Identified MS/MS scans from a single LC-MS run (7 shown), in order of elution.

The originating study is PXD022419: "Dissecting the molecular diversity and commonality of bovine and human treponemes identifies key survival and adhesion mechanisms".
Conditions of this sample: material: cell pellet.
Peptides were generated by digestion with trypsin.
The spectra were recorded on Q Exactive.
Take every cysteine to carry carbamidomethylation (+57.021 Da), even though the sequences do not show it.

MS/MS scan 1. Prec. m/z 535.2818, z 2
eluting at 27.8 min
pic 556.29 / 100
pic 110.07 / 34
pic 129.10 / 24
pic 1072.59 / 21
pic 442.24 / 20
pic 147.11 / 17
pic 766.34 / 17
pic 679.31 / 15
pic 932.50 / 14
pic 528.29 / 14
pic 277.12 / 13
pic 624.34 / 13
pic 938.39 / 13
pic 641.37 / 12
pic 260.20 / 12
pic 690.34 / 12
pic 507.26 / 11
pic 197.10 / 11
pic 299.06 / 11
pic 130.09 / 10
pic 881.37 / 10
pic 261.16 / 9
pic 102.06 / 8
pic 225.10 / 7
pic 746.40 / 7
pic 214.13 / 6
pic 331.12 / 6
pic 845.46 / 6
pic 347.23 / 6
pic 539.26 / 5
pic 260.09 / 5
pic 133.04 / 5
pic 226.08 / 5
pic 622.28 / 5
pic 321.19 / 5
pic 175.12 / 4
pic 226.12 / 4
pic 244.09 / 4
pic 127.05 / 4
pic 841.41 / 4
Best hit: HSVALIGCGR (confidence 0.90)
Elemental formula: C44H76N16O13S | Order not fixed by the main ion series: A4-G9
Ions assigned:
pic 556.29 / 100 (unknown)
pic 110.07 / 34 (imm(H))
pic 129.10 / 24 (unknown)
pic 1072.59 / 21 (unknown)
pic 442.24 / 20 (unknown)
pic 147.11 / 17 (unknown)
pic 766.34 / 17 (unknown)
pic 679.31 / 15 (unknown)
pic 932.50 / 14 (y9)
pic 528.29 / 14 (unknown)
pic 277.12 / 13 (unknown)
pic 624.34 / 13 (unknown)
pic 938.39 / 13 (unknown)
pic 641.37 / 12 (unknown)
pic 260.20 / 12 (unknown)
pic 690.34 / 12 (unknown)
pic 507.26 / 11 (unknown)
pic 197.10 / 11 (a2)
pic 299.06 / 11 (unknown)
pic 130.09 / 10 (unknown)
pic 881.37 / 10 (unknown)
pic 261.16 / 9 (unknown)
pic 102.06 / 8 (unknown)
pic 225.10 / 7 (b2)
pic 746.40 / 7 (y7)
pic 214.13 / 6 (unknown)
pic 331.12 / 6 (unknown)
pic 845.46 / 6 (y8)
pic 347.23 / 6 (unknown)
pic 539.26 / 5 (unknown)
pic 260.09 / 5 (unknown)
pic 133.04 / 5 (imm(C(cam)))
pic 226.08 / 5 (unknown)
pic 622.28 / 5 (unknown)
pic 321.19 / 5 (unknown)
pic 175.12 / 4 (y1)
pic 226.12 / 4 (unknown)
pic 244.09 / 4 (unknown)
pic 127.05 / 4 (unknown)
pic 841.41 / 4 (unknown)
Probable second peptide in the scan: GRVENIGDSGDCSIK, charge 3, m/z 536.26; its peaks: 147.11 y1, 214.13 b2, 260.20 y2, 347.23 y3, 442.24 b4, 507.26 y4, 556.29 b5, 622.28 y5, 679.31 y6, 766.34 y7, 841.41 b8, 938.39 y9

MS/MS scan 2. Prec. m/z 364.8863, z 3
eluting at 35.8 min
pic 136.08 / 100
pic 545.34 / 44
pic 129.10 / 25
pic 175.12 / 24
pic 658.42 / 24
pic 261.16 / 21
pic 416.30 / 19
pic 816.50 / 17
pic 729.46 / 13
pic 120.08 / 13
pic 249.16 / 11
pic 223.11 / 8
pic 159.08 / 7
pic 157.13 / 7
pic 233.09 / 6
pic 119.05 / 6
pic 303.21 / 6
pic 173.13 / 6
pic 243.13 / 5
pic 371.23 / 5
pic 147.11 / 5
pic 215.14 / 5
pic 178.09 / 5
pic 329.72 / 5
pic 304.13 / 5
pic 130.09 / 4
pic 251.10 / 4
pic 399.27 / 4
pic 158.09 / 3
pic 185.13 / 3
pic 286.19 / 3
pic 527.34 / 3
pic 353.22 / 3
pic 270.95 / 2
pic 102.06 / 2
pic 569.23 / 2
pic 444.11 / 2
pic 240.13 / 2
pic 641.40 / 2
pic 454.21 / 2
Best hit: LYSAIELKR (confidence 0.99)
Elemental formula: C50H85N13O14 | Order not fixed by the main ion series: L1-Y2
Ions assigned:
pic 136.08 / 100 (imm(Y))
pic 545.34 / 44 (y4)
pic 129.10 / 25 (unknown)
pic 175.12 / 24 (y1)
pic 658.42 / 24 (y5)
pic 261.16 / 21 (unknown)
pic 416.30 / 19 (y3)
pic 816.50 / 17 (y7)
pic 729.46 / 13 (y6)
pic 120.08 / 13 (unknown)
pic 249.16 / 11 (a2)
pic 223.11 / 8 (int. YS-CO)
pic 159.08 / 7 (int. SA)
pic 157.13 / 7 (int. AI-CO)
pic 233.09 / 6 (int. YS-H2O)
pic 119.05 / 6 (unknown)
pic 303.21 / 6 (y2)
pic 173.13 / 6 (unknown)
pic 243.13 / 5 (int. IE)
pic 371.23 / 5 (int. ELK)
pic 147.11 / 5 (unknown)
pic 215.14 / 5 (int. IE-CO)
pic 178.09 / 5 (unknown)
pic 329.72 / 5 (y5^2)
pic 304.13 / 5 (unknown)
pic 130.09 / 4 (unknown)
pic 251.10 / 4 (int. YS)
pic 399.27 / 4 (y3-NH3)
pic 158.09 / 3 (y1-NH3)
pic 185.13 / 3 (int. AI)
pic 286.19 / 3 (y2-NH3)
pic 527.34 / 3 (unknown)
pic 353.22 / 3 (int. ELK-H2O)
pic 270.95 / 2 (unknown)
pic 102.06 / 2 (imm(E))
pic 569.23 / 2 (unknown)
pic 444.11 / 2 (unknown)
pic 240.13 / 2 (unknown)
pic 641.40 / 2 (y5-NH3)
pic 454.21 / 2 (unknown)

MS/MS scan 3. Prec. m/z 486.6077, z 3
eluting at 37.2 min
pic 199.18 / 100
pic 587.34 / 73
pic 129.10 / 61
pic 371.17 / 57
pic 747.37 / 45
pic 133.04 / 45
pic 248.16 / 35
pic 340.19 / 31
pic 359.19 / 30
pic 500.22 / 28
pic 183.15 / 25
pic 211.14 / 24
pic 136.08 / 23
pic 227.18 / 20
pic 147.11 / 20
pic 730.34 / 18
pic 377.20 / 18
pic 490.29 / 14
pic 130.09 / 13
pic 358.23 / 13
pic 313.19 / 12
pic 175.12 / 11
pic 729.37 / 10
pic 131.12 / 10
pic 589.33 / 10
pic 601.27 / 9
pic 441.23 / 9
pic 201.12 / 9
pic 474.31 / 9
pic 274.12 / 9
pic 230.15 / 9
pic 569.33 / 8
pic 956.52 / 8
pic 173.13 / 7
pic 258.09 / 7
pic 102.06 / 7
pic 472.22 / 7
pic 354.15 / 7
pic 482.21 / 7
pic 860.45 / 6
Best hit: LTREQQLDVLSR (confidence 0.90)
Elemental formula: C61H108N20O21 | Order not fixed by the main ion series: L1-L7, V9-S11
Ions assigned:
pic 199.18 / 100 (unknown)
pic 587.34 / 73 (unknown)
pic 129.10 / 61 (unknown)
pic 371.17 / 57 (unknown)
pic 747.37 / 45 (unknown)
pic 133.04 / 45 (unknown)
pic 248.16 / 35 (unknown)
pic 340.19 / 31 (unknown)
pic 359.19 / 30 (unknown)
pic 500.22 / 28 (unknown)
pic 183.15 / 25 (unknown)
pic 211.14 / 24 (unknown)
pic 136.08 / 23 (unknown)
pic 227.18 / 20 (unknown)
pic 147.11 / 20 (unknown)
pic 730.34 / 18 (unknown)
pic 377.20 / 18 (unknown)
pic 490.29 / 14 (unknown)
pic 130.09 / 13 (unknown)
pic 358.23 / 13 (unknown)
pic 313.19 / 12 (unknown)
pic 175.12 / 11 (y1)
pic 729.37 / 10 (unknown)
pic 131.12 / 10 (unknown)
pic 589.33 / 10 (y5)
pic 601.27 / 9 (unknown)
pic 441.23 / 9 (unknown)
pic 201.12 / 9 (unknown)
pic 474.31 / 9 (y4)
pic 274.12 / 9 (unknown)
pic 230.15 / 9 (unknown)
pic 569.33 / 8 (unknown)
pic 956.52 / 8 (unknown)
pic 173.13 / 7 (unknown)
pic 258.09 / 7 (unknown)
pic 102.06 / 7 (imm(E))
pic 472.22 / 7 (unknown)
pic 354.15 / 7 (unknown)
pic 482.21 / 7 (unknown)
pic 860.45 / 6 (unknown)
Probable second peptide in the scan: IICPLETK, charge 2, m/z 487.27; its peaks: 147.11 y1, 227.18 b2, 248.16 y2, 377.20 y3, 490.29 y4, 587.34 y5, 747.37 y6

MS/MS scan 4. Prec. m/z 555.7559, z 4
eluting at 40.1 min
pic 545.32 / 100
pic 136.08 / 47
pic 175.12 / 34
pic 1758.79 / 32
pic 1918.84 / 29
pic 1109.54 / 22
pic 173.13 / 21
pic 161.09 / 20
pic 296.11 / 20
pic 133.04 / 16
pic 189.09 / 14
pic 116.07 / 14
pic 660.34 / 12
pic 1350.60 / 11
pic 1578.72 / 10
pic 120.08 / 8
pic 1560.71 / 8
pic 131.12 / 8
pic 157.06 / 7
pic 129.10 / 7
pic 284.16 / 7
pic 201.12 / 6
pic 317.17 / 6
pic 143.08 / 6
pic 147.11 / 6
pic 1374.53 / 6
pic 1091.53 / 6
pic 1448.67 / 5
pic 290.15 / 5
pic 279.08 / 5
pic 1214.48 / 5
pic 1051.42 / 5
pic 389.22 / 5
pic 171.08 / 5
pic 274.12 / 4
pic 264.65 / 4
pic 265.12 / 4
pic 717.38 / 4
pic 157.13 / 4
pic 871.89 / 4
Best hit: TSLCYEVTDRYGDDVRDR (confidence 0.90)
Elemental formula: C91H142N28O35S | Order not fixed by the main ion series: T1-S2, Y5-D13, V15-R16
Ions assigned:
pic 545.32 / 100 (y4)
pic 136.08 / 47 (imm(Y))
pic 175.12 / 34 (y1)
pic 1758.79 / 32 (y14)
pic 1918.84 / 29 (y15)
pic 1109.54 / 22 (unknown)
pic 173.13 / 21 (int. SL-CO)
pic 161.09 / 20 (a2)
pic 296.11 / 20 (unknown)
pic 133.04 / 16 (imm(C(cam)))
pic 189.09 / 14 (b2)
pic 116.07 / 14 (unknown)
pic 660.34 / 12 (y5)
pic 1350.60 / 11 (y11-NH3)
pic 1578.72 / 10 (y13-NH3)
pic 120.08 / 8 (unknown)
pic 1560.71 / 8 (unknown)
pic 131.12 / 8 (unknown)
pic 157.06 / 7 (unknown)
pic 129.10 / 7 (unknown)
pic 284.16 / 7 (b3-H2O)
pic 201.12 / 6 (int. SL)
pic 317.17 / 6 (unknown)
pic 143.08 / 6 (unknown)
pic 147.11 / 6 (unknown)
pic 1374.53 / 6 (unknown)
pic 1091.53 / 6 (unknown)
pic 1448.67 / 5 (unknown)
pic 290.15 / 5 (y2)
pic 279.08 / 5 (unknown)
pic 1214.48 / 5 (unknown)
pic 1051.42 / 5 (unknown)
pic 389.22 / 5 (unknown)
pic 171.08 / 5 (b2-H2O)
pic 274.12 / 4 (int. LC)
pic 264.65 / 4 (y4-NH3^2)
pic 265.12 / 4 (unknown)
pic 717.38 / 4 (unknown)
pic 157.13 / 4 (unknown)
pic 871.89 / 4 (unknown)

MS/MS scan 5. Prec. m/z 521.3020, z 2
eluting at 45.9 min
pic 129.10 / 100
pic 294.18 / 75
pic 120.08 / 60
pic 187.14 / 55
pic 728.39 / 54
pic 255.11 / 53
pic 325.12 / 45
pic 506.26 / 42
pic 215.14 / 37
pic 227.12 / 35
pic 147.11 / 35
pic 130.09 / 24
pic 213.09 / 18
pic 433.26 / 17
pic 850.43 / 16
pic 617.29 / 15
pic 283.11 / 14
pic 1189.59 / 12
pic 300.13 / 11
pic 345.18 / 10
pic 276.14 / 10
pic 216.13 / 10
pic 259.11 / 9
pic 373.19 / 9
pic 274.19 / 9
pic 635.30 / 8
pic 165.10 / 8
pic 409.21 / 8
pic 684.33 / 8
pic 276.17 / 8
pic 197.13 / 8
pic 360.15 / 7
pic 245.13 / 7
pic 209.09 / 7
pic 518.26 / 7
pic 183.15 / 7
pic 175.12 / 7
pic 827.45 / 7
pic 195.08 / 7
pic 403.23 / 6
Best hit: TLVPIDEVR (confidence 0.99)
Elemental formula: C46H80N12O15 | Order not fixed by the main ion series: T1-L2, P4-I5
Ions assigned:
pic 129.10 / 100 (unknown)
pic 294.18 / 75 (unknown)
pic 120.08 / 60 (unknown)
pic 187.14 / 55 (a2)
pic 728.39 / 54 (y6)
pic 255.11 / 53 (unknown)
pic 325.12 / 45 (unknown)
pic 506.26 / 42 (unknown)
pic 215.14 / 37 (b2)
pic 227.12 / 35 (unknown)
pic 147.11 / 35 (unknown)
pic 130.09 / 24 (unknown)
pic 213.09 / 18 (unknown)
pic 433.26 / 17 (unknown)
pic 850.43 / 16 (unknown)
pic 617.29 / 15 (unknown)
pic 283.11 / 14 (unknown)
pic 1189.59 / 12 (unknown)
pic 300.13 / 11 (unknown)
pic 345.18 / 10 (unknown)
pic 276.14 / 10 (unknown)
pic 216.13 / 10 (unknown)
pic 259.11 / 9 (unknown)
pic 373.19 / 9 (unknown)
pic 274.19 / 9 (y2)
pic 635.30 / 8 (unknown)
pic 165.10 / 8 (unknown)
pic 409.21 / 8 (unknown)
pic 684.33 / 8 (unknown)
pic 276.17 / 8 (unknown)
pic 197.13 / 8 (b2-H2O)
pic 360.15 / 7 (unknown)
pic 245.13 / 7 (unknown)
pic 209.09 / 7 (unknown)
pic 518.26 / 7 (y4)
pic 183.15 / 7 (unknown)
pic 175.12 / 7 (y1)
pic 827.45 / 7 (y7)
pic 195.08 / 7 (unknown)
pic 403.23 / 6 (y3)
Probable second peptide in the scan: NPFQLDSKEPDFK, charge 3, m/z 522.26; its peaks: 147.11 y1, 294.18 y2, 409.21 y3, 506.26 y4, 635.30 y5, 850.43 y7

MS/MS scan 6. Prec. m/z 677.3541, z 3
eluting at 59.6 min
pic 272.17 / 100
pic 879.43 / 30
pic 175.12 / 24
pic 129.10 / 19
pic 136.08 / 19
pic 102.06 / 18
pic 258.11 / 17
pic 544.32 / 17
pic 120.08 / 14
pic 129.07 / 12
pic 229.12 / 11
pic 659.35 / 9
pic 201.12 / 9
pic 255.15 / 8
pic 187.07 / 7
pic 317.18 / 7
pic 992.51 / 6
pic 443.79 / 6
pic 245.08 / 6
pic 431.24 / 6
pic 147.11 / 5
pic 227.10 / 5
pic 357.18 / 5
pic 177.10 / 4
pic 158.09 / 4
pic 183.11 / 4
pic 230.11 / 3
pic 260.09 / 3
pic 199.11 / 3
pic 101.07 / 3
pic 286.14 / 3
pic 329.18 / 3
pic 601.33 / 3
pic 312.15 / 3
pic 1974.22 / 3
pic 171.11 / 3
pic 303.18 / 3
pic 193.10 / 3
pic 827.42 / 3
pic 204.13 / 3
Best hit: AGEVVETLKEFPELTDPR (confidence 0.90)
Elemental formula: C90H144N22O31 | Order not fixed by the main ion series: A1-G2, V5-F11, P12-E13, L14-D16
Ions assigned:
pic 272.17 / 100 (y2)
pic 879.43 / 30 (unknown)
pic 175.12 / 24 (y1)
pic 129.10 / 19 (unknown)
pic 136.08 / 19 (unknown)
pic 102.06 / 18 (imm(E))
pic 258.11 / 17 (b3)
pic 544.32 / 17 (unknown)
pic 120.08 / 14 (imm(F))
pic 129.07 / 12 (b2)
pic 229.12 / 11 (int. EV)
pic 659.35 / 9 (unknown)
pic 201.12 / 9 (int. EV-CO)
pic 255.15 / 8 (y2-NH3)
pic 187.07 / 7 (int. GE)
pic 317.18 / 7 (unknown)
pic 992.51 / 6 (unknown)
pic 443.79 / 6 (unknown)
pic 245.08 / 6 (unknown)
pic 431.24 / 6 (unknown)
pic 147.11 / 5 (unknown)
pic 227.10 / 5 (int. PE)
pic 357.18 / 5 (b4)
pic 177.10 / 4 (unknown)
pic 158.09 / 4 (y1-NH3)
pic 183.11 / 4 (unknown)
pic 230.11 / 3 (a3)
pic 260.09 / 3 (unknown)
pic 199.11 / 3 (int. PE-CO)
pic 101.07 / 3 (a2)
pic 286.14 / 3 (int. GEV)
pic 329.18 / 3 (a4)
pic 601.33 / 3 (y5)
pic 312.15 / 3 (unknown)
pic 1974.22 / 3 (unknown)
pic 171.11 / 3 (unknown)
pic 303.18 / 3 (unknown)
pic 193.10 / 3 (unknown)
pic 827.42 / 3 (y7)
pic 204.13 / 3 (unknown)
Probable second peptide in the scan: SGDEVECM(+15.99)ILGYDIQAGR, charge 3, m/z 676.97; its peaks: 260.09 b3, 303.18 y3, 431.24 y4, 544.32 y5, 659.35 y6, 879.43 y8

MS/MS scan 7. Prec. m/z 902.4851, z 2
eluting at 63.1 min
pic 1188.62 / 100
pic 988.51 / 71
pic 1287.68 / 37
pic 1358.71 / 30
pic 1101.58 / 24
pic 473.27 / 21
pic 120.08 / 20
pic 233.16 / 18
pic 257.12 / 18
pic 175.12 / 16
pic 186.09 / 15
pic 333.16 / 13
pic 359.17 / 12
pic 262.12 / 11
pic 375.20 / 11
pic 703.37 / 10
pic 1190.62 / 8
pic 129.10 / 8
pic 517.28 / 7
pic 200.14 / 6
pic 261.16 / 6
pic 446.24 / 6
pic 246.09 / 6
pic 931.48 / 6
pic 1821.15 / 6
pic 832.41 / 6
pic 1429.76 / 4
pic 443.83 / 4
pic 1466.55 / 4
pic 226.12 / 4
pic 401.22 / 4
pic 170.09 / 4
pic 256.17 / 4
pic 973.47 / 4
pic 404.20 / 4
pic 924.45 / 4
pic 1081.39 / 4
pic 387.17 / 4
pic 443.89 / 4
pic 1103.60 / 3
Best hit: LFNAAVSLGVEANEITR (confidence 0.99)
Elemental formula: C79H130N22O26 | Order not fixed by the main ion series: L1-F2, A12-T16
Ions assigned:
pic 1188.62 / 100 (y11)
pic 988.51 / 71 (y9)
pic 1287.68 / 37 (y12)
pic 1358.71 / 30 (y13)
pic 1101.58 / 24 (b11)
pic 473.27 / 21 (unknown)
pic 120.08 / 20 (imm(F))
pic 233.16 / 18 (a2)
pic 257.12 / 18 (int. NAA)
pic 175.12 / 16 (y1)
pic 186.09 / 15 (int. NA)
pic 333.16 / 13 (int. FNA)
pic 359.17 / 12 (unknown)
pic 262.12 / 11 (int. FN)
pic 375.20 / 11 (b3)
pic 703.37 / 10 (b7)
pic 1190.62 / 8 (unknown)
pic 129.10 / 8 (unknown)
pic 517.28 / 7 (b5)
pic 200.14 / 6 (unknown)
pic 261.16 / 6 (b2)
pic 446.24 / 6 (b4)
pic 246.09 / 6 (unknown)
pic 931.48 / 6 (y8)
pic 1821.15 / 6 (unknown)
pic 832.41 / 6 (y7)
pic 1429.76 / 4 (y14)
pic 443.83 / 4 (unknown)
pic 1466.55 / 4 (unknown)
pic 226.12 / 4 (unknown)
pic 401.22 / 4 (unknown)
pic 170.09 / 4 (unknown)
pic 256.17 / 4 (unknown)
pic 973.47 / 4 (unknown)
pic 404.20 / 4 (unknown)
pic 924.45 / 4 (unknown)
pic 1081.39 / 4 (unknown)
pic 387.17 / 4 (unknown)
pic 443.89 / 4 (unknown)
pic 1103.60 / 3 (unknown)